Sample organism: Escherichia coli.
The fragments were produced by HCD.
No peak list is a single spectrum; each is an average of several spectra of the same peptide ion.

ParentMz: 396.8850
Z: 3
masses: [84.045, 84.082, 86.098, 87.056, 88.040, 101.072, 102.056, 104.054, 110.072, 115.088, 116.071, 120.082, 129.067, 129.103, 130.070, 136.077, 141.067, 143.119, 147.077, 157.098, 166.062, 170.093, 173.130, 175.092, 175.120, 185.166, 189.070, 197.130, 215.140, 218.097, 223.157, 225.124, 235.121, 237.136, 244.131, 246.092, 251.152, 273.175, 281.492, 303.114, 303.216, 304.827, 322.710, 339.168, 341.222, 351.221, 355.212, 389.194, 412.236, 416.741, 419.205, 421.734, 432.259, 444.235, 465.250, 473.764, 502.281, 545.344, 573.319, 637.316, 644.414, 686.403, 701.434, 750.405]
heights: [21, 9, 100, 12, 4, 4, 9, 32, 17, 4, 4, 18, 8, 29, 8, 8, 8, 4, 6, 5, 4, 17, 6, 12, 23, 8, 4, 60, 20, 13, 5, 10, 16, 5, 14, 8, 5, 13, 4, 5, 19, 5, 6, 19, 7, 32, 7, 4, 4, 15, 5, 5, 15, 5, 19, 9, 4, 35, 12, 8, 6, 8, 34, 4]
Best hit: ELNMGVLEKR
Reliability: very high, 99%
Close rivals: n/a
Molecular formula: C50H89N15O16S
Theoretical neutral mass: 1187.6332 Da
Protein's organism: Escherichia coli
Stretches of unproven order: E1-L2
Peak annotations: 86.098: imm. L/I, 545.344: y4, 701.434: y6, 351.221: y6++, 104.054: imm. M, 129.103: GV-CO internal, 175.120: y1, 84.045: imm. E-H2O, 215.140: a2, 465.250: y8-NH3++, 339.168: b3-H2O, 303.216: y2, 432.259: y3, 416.741: y7++, 218.097: NM-CO internal, 273.175: y4++, 87.056: imm. N, 225.124: b2-H2O, 84.082: imm. K-NH3, 473.764: y8++, 102.056: a1, 246.092: NM internal, 644.414: y5, 322.710: y5++, 157.098: GV internal, 303.114: NMG internal, 189.070: MG internal